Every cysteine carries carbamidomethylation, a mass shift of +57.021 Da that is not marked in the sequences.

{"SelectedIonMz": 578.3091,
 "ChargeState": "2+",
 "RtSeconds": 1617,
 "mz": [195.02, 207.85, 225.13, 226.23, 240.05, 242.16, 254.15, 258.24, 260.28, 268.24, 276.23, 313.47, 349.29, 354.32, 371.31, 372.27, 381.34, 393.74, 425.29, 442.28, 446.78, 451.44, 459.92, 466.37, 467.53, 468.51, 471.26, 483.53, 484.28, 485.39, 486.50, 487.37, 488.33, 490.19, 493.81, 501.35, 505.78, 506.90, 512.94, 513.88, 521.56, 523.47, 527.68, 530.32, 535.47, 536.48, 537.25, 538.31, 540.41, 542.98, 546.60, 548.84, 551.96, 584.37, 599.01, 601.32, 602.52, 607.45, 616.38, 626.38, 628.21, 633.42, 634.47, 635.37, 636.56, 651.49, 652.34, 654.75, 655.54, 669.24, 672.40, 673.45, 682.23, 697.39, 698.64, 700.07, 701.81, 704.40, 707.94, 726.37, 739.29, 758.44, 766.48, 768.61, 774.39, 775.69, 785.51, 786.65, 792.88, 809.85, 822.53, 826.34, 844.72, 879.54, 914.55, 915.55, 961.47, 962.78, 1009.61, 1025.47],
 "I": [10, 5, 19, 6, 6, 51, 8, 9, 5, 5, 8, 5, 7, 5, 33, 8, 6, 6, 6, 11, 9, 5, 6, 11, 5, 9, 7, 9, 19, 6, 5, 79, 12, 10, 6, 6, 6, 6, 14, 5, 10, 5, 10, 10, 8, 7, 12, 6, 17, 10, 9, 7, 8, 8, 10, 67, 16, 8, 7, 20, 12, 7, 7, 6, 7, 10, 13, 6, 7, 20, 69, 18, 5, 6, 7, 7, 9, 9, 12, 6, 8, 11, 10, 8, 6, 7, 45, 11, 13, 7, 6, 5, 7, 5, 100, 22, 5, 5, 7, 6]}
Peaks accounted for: {"y2": 276.23, "y4": 487.37, "y5": 601.32, "y6": 672.40, "y7": 785.51, "y8": 914.55, "b2": 242.16, "b3": 371.31, "b4": 484.28, "b7": 766.48, "y2-H2O": 258.24, "y5-NH3": 584.37, "b2-NH3": 225.13, "b4-H2O": 466.37, "b6-H2O": 651.49, "b6-NH3": 652.34, "b4 iso1": 485.39, "y4 iso1": 488.33, "y5 iso1": 602.52, "y6 iso1": 673.45, "y7 iso1": 786.65, "y8 iso1": 915.55}
Proposed sequence: IQELANPNTR
Confidence: high, 99%
Monoisotopic mass: 1154.6044 Da
Mass error: -0.6 ppm
Matched intensity: 51%
Order not fixed by the main ion series: I1-Q2, T9-R10

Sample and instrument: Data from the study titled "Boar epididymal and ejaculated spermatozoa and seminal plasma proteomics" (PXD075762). The sample is from Sus scrofa domesticus. Sample details: strain: Pietrain; material: epididymal spermatozoa; health: mature fertile; fraction: gel band 19; extract: SDS extraction, SDS-PAGE in-gel tryptic digest. Digest: trypsin. Spectra were recorded on LTQ Orbitrap Velos using CID fragmentation. Expect fragment mass errors of up to 0.5 m/z.